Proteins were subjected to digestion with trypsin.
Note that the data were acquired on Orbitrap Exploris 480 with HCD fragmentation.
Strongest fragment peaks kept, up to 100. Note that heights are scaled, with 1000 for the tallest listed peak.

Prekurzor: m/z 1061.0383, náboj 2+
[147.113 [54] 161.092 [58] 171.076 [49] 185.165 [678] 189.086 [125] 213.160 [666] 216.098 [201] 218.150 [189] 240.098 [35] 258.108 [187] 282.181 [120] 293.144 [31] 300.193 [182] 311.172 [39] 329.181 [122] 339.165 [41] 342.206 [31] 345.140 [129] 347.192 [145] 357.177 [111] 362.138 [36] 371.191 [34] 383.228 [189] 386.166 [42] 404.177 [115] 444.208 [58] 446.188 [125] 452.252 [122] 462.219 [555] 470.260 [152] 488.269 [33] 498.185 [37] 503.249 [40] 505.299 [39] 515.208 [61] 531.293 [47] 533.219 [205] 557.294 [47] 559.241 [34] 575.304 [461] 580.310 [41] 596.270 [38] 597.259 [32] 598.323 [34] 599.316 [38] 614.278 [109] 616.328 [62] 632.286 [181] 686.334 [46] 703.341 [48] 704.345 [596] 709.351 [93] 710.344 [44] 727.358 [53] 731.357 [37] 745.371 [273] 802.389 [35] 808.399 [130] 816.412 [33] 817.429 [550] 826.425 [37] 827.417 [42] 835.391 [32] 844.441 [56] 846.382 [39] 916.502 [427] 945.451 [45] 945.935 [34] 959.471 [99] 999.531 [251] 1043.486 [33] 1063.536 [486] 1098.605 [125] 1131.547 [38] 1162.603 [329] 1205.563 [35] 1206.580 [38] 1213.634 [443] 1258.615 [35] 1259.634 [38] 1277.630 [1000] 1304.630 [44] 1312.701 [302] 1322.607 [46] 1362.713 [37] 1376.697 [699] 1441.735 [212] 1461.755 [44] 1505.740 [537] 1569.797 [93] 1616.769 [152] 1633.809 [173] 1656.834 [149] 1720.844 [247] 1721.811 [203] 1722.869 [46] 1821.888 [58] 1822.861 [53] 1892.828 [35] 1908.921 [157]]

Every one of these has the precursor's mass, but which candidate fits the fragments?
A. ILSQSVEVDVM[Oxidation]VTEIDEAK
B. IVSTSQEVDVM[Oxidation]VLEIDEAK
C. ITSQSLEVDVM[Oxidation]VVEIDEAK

B, peptide IVSTSQEVDVM[Oxidation]VLEIDEAK. How many b and y ions does each candidate match? 6 for A, 26 for B and 6 for C.

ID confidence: secure
Fragment ions: 147.113 y1 | 218.150 y2 | 347.192 y3 | 462.219 y4 | 575.304 y5 | 704.345 y6 | 817.429 y7 | 916.502 y8 | 1063.536 y9 | 1162.603 y10 | 1277.630 y11 | 1376.697 y12 | 1505.740 y13 | 1633.809 y14 | 1720.844 y15 | 1821.888 y16 | 1908.921 y17 | 213.160 b2 | 300.193 b3 | 488.269 b5 | 616.328 b6 | 745.371 b7 | 844.441 b8 | 959.471 b9 | 1205.563 b11 | 1304.630 b12 | 329.181 y3-H2O | 444.208 y4-H2O | 557.294 y5-H2O | 686.334 y6-H2O | 999.531 y9-CH4SO | 1098.605 y10-CH4SO | 1213.634 y11-CH4SO | 1259.634 y11-H2O | 1312.701 y12-CH4SO | 1441.735 y13-CH4SO | 1569.797 y14-CH4SO | 1616.769 y14-NH3 | 808.399 y14-H2O²⁺ | 1656.834 y15-CH4SO | 282.181 b3-H2O | 383.228 b4-H2O | 470.260 b5-H2O | 598.323 b6-H2O | 727.358 b7-H2O | 826.425 b8-H2O | 827.417 b8-NH3 | 185.165 a2 | 161.092 int(ST-CO) | 171.076 int(ST-H2O) | 189.086 int(ST) | 216.098 int(SQ) | 240.098 int(QE-H2O) | 258.108 int(QE) | 339.165 int(QEV-H2O) | 345.140 int(SQE) | 357.177 int(QEV) | 362.138 int(DVM[Oxidation]) | 404.177 int(STSQ) | 446.188 int(TSQE)